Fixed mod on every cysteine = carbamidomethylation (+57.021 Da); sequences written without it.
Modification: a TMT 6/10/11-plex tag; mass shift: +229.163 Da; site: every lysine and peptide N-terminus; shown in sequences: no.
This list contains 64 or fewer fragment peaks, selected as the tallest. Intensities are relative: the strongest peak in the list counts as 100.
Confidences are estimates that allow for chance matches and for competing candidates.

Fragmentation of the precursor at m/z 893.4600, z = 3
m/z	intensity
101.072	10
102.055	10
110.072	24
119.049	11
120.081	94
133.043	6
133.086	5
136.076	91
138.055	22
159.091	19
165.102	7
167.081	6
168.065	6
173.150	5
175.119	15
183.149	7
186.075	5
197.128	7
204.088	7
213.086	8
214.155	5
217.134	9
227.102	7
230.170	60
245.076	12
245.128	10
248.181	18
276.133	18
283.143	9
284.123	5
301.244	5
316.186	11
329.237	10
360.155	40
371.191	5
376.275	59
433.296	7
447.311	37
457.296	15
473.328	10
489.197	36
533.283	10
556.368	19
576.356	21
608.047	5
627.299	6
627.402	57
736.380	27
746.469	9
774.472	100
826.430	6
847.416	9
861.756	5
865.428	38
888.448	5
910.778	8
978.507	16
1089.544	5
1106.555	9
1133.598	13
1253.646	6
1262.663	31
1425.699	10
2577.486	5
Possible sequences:
1. VQVAFPFDEYFQIECEAK: very strong
Modified residues: only the fixed ones
Elemental formula: C119[13C]8H186N24[15N]2O35S
Calculated monoisotopic mass: 2677.3504 Da
Precursor error: +2.9 ppm
Intensity explained: 76%
Measured neutral mass: 2677.358 Da
Order not shown by the fragments: P6-D8
Annotation:
101.072	10	imm(Q)
102.055	10	imm(E)
110.072	24	unknown
119.049	11	unknown
120.081	94	imm(F)
133.043	6	imm(C(cam))
133.086	5	unknown
136.076	91	imm(Y)
138.055	22	unknown
159.091	19	unknown
165.102	7	unknown
167.081	6	unknown
168.065	6	unknown
173.150	5	unknown
175.119	15	unknown
183.149	7	unknown
186.075	5	unknown
197.128	7	unknown
204.088	7	unknown
213.086	8	unknown
214.155	5	unknown
217.134	9	internal-FP-CO
227.102	7	unknown
230.170	60	cleaved tag
245.076	12	internal-DE
245.128	10	internal-FP
248.181	18	unknown
276.133	18	internal-FQ
283.143	9	unknown
284.123	5	unknown
301.244	5	a1
316.186	11	unknown
329.237	10	b1
360.155	40	internal-PFD
371.191	5	internal-QIE
376.275	59	y1
433.296	7	unknown
447.311	37	y2
457.296	15	b2
473.328	10	unknown
489.197	36	internal-PFDE
533.283	10	unknown
556.368	19	b3
576.356	21	y3
608.047	5	unknown
627.299	6	unknown
627.402	57	b4
736.380	27	y4
746.469	9	unknown
774.472	100	b5
826.430	6	unknown
847.416	9	y5-H2O
861.756	5	unknown
865.428	38	y5
888.448	5	unknown
910.778	8	unknown
978.507	16	y6
1089.544	5	y7-NH3
1106.555	9	y7
1133.598	13	b8
1253.646	6	y8
1262.663	31	b9
1425.699	10	b10
2577.486	5	unknown

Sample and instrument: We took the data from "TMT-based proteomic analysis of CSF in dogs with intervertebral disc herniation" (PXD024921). The sample originates from Canis lupus familiaris. The study profiles cerebrospinal fluid proteins in dogs with intervertebral disc herniation and in healthy control dogs, to find disease-related proteins and pathways. Nine affected and six healthy dogs were labelled with TMT 10-plex across two multiplexed experiments, each including a pooled internal standard. Metabolomics was done separately. Sample details: material: cerebrospinal fluid; multiplexed groups: intervertebral disc herniation and healthy control, with pooled internal standard. The proteins were cleaved with trypsin. Instrument used: Q Exactive Plus.